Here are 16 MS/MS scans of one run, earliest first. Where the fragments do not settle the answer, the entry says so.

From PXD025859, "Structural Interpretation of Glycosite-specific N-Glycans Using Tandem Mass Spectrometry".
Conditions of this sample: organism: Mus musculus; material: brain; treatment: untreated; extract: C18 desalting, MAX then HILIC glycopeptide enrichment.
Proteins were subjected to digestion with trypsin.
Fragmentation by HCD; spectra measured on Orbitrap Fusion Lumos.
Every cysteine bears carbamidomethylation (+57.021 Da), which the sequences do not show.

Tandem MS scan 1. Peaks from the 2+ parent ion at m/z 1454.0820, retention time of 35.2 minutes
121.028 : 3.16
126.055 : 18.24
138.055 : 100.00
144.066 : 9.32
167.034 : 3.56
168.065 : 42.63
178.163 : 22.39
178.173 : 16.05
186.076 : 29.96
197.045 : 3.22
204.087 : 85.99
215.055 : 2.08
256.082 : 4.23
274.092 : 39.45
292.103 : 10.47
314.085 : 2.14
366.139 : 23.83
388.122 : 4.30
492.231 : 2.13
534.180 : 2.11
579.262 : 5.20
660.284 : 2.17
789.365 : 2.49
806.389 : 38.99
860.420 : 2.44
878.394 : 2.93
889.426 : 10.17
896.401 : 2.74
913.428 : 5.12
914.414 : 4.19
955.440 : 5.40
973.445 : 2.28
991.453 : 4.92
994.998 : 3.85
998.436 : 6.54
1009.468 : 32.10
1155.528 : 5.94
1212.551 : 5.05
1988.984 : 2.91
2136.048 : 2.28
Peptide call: N(+2100.76)ISSEEK, strong
Peaks accounted for:
mz,ion
138.055,ox HexNAc fragment
144.066,ox HexNAc fragment
168.065,ox HexNAc-2H2O
186.076,ox HexNAc-H2O
204.087,ox HexNAc
274.092,ox NeuAc-H2O
292.103,ox NeuAc
366.139,ox HexHexNAc
492.231,y4
579.262,y5
660.284,b6
806.389,Y0
1009.468,Y1
1155.528,Y1+Fuc
1212.551,Y2

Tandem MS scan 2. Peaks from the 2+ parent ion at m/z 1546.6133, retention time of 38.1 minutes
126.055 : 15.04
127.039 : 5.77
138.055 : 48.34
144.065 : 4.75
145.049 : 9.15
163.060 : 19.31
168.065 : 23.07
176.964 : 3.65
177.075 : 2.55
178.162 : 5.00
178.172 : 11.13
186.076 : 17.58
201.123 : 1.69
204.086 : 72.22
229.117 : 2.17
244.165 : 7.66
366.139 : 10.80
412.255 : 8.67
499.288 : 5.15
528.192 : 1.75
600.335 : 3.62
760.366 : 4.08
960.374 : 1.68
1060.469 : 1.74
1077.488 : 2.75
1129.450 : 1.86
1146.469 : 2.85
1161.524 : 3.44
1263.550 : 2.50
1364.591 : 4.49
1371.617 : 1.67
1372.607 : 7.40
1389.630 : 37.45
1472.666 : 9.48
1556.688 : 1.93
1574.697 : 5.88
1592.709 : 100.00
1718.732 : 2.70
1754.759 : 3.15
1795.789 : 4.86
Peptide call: VETGEN(+1702.58)CTSPAPK, strong
Peaks accounted for:
mz,ion
138.055,ox HexNAc fragment
144.065,ox HexNAc fragment
168.065,ox HexNAc-2H2O
186.076,ox HexNAc-H2O
201.123,a2
204.086,ox HexNAc
229.117,b2
244.165,y2
366.139,ox HexHexNAc
412.255,y4
499.288,y5
528.192,ox Hex2HexNAc
600.335,y6
760.366,y7
960.374,b9-H2O
1060.469,y10
1129.450,b11-NH3
1146.469,b11
1161.524,y11
1389.630,Y0
1592.709,Y1
1795.789,Y2

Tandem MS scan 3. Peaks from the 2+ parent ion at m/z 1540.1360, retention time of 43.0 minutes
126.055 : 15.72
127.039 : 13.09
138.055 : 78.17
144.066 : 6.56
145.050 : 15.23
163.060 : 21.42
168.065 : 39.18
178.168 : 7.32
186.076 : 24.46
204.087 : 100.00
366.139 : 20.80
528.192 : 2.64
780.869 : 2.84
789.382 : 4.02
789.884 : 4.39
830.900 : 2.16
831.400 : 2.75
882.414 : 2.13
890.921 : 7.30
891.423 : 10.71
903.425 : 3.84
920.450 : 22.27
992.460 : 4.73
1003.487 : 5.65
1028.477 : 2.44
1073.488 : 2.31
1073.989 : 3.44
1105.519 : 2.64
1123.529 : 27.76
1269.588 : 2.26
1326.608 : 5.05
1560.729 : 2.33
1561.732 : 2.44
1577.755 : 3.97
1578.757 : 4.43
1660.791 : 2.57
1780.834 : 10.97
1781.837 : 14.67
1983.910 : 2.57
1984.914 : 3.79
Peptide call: unknown

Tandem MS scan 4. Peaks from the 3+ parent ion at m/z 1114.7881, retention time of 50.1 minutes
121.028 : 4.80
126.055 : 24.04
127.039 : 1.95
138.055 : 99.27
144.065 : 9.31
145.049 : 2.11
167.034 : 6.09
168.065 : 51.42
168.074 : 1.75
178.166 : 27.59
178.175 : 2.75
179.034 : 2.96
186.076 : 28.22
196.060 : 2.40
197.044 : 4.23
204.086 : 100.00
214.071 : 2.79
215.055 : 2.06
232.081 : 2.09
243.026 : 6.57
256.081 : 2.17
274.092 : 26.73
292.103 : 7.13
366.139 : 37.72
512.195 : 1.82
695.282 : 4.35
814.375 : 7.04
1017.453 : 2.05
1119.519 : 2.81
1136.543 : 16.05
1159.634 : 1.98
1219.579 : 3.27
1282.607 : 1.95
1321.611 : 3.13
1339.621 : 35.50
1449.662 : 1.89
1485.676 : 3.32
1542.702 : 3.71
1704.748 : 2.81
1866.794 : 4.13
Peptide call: no confident match

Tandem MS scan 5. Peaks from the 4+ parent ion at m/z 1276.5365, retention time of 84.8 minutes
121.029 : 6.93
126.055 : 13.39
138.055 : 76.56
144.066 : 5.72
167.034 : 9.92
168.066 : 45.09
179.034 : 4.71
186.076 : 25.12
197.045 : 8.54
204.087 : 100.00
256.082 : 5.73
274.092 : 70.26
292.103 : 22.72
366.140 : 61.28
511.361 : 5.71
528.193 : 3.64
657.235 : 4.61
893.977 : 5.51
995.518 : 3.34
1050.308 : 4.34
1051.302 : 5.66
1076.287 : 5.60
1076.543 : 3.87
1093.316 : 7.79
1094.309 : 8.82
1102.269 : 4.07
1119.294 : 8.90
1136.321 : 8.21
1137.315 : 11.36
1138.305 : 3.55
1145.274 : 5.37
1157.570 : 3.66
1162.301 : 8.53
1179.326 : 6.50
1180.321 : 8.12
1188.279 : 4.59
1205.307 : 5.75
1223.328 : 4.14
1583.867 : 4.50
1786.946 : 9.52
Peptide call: none found

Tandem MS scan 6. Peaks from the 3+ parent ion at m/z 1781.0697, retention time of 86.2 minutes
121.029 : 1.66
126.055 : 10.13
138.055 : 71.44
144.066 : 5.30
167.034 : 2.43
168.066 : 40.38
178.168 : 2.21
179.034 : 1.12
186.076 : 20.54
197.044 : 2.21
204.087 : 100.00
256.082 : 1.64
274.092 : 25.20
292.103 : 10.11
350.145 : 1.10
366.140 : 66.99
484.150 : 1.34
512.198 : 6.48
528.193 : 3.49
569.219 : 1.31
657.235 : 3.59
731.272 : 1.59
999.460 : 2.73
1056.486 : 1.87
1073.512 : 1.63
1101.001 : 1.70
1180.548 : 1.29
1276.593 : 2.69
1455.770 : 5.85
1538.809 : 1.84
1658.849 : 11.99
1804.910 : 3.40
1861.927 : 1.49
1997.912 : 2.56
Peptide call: not identified

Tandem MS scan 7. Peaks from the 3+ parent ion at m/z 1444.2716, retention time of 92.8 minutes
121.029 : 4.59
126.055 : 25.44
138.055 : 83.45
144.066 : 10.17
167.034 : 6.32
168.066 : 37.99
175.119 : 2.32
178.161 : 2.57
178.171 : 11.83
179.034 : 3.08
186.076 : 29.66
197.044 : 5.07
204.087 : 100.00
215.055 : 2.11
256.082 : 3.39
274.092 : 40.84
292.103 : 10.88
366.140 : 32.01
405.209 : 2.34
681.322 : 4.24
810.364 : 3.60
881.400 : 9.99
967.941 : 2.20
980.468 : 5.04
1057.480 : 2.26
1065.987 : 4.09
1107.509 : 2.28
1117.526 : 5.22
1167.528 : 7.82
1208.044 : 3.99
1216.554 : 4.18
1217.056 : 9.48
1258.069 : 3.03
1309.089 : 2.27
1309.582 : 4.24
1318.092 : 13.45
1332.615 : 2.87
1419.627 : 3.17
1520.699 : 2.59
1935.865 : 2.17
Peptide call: none found

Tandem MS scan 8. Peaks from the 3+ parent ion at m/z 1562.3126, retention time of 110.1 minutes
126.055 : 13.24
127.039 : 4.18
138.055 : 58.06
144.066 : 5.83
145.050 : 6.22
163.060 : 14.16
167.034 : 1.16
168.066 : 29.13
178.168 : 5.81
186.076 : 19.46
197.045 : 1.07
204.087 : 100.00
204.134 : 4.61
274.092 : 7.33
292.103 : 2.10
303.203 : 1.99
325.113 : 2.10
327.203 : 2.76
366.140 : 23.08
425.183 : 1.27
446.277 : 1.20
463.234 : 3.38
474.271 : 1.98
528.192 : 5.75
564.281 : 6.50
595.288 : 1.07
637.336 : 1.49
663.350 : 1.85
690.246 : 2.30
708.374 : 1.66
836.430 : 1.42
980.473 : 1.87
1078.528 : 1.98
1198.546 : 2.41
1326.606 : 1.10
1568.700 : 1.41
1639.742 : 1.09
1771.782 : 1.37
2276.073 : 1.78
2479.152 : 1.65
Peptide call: no peptide assigned

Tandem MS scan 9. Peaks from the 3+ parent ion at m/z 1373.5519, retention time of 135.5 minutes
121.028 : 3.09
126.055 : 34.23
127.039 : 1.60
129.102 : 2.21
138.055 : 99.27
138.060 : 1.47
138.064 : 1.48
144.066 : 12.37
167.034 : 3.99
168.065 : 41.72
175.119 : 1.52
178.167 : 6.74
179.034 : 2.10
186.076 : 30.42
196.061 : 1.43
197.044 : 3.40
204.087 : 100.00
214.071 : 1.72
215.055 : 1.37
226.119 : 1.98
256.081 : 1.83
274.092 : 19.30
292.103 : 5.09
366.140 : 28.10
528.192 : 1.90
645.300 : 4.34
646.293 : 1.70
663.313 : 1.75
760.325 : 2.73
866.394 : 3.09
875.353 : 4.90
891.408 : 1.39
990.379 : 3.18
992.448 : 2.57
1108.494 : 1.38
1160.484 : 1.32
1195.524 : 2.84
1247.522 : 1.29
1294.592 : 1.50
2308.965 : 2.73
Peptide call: no reliable match

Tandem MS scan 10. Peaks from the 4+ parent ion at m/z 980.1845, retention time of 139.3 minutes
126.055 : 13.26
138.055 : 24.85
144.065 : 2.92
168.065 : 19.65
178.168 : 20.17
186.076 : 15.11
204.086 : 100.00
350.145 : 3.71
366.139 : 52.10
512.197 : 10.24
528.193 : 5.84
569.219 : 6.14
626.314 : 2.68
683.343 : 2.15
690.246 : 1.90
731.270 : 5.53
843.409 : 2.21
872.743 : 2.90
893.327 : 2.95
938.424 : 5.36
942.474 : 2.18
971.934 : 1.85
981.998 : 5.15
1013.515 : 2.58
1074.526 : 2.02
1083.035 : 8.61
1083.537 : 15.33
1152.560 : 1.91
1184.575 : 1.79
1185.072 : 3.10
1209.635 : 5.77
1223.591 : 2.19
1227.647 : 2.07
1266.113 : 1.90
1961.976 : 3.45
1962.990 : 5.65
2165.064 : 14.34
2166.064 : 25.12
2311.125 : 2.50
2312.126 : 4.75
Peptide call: DVTVIEGEVATISCQVNK with an N-glycan of about 1956 Da, composition not settled, strong
Peaks accounted for:
mz,ion
138.055,ox HexNAc fragment
144.065,ox HexNAc fragment
168.065,ox HexNAc-2H2O
186.076,ox HexNAc-H2O
204.086,ox HexNAc
366.139,ox HexHexNAc
512.197,ox HexHexNAcFuc
528.193,ox Hex2HexNAc
843.409,b8
942.474,b9
1013.515,b10
1083.035,Y1²⁺
1083.537,Y1²⁺ isotope
1184.575,Y2²⁺
1185.072,Y2²⁺ isotope
1209.635,b12-H2O
1227.647,b12
1961.976,Y0
1962.990,Y0 isotope
2165.064,Y1
2166.064,Y1 isotope
2311.125,Y1+Fuc
2312.126,Y1+Fuc isotope

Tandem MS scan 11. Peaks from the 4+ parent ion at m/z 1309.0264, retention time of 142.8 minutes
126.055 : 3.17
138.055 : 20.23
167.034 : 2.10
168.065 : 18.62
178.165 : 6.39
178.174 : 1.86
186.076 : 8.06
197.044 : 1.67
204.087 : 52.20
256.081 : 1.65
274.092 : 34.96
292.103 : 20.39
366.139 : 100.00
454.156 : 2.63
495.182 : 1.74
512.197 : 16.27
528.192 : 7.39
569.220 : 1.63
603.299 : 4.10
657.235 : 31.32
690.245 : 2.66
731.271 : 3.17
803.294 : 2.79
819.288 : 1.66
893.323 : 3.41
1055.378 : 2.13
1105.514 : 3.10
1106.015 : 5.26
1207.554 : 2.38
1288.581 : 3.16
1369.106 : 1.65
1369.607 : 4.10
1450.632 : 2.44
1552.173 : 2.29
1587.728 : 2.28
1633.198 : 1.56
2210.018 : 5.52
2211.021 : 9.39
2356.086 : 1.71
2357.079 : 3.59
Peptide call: no peptide assigned

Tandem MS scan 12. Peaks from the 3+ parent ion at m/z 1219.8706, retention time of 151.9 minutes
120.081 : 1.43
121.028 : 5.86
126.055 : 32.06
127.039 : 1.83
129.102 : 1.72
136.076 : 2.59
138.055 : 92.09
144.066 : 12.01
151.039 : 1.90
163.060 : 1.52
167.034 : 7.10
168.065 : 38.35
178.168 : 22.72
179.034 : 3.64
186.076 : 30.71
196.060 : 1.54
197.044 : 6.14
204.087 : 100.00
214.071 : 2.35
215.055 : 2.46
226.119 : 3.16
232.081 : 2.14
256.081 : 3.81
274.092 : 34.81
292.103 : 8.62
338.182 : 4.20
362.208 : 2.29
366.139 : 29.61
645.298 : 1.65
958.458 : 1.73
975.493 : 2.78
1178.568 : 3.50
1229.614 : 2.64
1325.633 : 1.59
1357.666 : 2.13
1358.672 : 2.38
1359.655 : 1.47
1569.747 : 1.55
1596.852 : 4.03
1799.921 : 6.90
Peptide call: no reliable match

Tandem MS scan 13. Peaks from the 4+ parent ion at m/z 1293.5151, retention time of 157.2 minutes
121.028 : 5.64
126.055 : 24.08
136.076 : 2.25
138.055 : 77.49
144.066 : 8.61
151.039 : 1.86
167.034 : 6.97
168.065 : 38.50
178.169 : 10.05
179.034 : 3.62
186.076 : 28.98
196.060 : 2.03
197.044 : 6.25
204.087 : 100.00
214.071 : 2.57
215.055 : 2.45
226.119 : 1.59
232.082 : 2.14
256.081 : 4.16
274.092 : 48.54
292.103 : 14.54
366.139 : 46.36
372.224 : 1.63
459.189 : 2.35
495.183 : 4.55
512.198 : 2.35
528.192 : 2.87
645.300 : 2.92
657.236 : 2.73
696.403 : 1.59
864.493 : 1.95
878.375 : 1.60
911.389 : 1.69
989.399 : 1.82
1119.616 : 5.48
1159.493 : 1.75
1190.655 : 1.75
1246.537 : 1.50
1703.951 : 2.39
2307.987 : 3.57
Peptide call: unidentified

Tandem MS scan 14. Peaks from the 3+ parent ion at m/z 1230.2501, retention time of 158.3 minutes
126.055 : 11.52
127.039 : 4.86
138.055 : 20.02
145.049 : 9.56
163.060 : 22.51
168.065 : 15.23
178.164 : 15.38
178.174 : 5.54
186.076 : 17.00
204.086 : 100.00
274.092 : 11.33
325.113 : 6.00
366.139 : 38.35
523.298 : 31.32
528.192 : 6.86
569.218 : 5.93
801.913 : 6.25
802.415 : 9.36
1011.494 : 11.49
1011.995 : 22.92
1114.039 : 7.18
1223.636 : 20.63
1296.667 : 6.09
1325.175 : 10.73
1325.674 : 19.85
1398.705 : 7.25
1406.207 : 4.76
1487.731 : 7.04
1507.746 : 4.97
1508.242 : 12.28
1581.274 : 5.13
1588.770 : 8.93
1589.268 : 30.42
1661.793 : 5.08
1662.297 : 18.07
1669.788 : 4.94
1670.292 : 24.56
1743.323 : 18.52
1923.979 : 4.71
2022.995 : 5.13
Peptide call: no confident match

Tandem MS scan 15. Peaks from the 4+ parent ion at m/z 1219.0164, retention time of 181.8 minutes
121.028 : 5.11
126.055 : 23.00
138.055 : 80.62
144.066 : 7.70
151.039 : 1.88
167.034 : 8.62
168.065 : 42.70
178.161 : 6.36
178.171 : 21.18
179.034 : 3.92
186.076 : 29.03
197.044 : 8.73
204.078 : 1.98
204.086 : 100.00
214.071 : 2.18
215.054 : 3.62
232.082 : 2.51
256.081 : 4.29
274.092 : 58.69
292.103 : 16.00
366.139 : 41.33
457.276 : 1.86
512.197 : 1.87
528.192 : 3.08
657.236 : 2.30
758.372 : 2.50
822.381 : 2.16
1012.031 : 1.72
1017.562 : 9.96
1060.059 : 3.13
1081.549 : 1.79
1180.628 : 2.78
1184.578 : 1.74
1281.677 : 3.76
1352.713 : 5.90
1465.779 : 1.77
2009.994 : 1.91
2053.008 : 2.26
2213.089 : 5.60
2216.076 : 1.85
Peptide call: unknown

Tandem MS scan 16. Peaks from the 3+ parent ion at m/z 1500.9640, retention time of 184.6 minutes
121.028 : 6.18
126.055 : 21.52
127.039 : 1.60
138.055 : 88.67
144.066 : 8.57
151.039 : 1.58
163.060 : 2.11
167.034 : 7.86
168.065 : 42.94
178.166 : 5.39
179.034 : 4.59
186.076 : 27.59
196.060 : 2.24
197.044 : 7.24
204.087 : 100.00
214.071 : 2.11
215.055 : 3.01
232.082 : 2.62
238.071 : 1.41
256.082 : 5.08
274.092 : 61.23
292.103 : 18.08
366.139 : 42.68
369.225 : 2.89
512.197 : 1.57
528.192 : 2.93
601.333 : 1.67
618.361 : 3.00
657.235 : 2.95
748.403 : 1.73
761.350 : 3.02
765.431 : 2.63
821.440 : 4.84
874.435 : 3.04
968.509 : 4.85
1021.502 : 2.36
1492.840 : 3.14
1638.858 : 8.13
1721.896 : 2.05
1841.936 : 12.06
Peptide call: MTQESALIFPFLNK carrying about 2862 Da of N-glycan of unsettled composition, strong
Peaks accounted for:
mz,ion
138.055,ox HexNAc fragment
144.066,ox HexNAc fragment
168.065,ox HexNAc-2H2O
186.076,ox HexNAc-H2O
204.087,ox HexNAc
274.092,ox NeuAc-H2O
292.103,ox NeuAc
366.139,ox HexHexNAc
512.197,ox HexHexNAcFuc
528.192,ox Hex2HexNAc
601.333,y5-NH3
618.361,y5
657.235,ox HexHexNAcNeuAc
748.403,y6-NH3
761.350,b7
765.431,y6
874.435,b8
1021.502,b9
1638.858,Y0
1841.936,Y1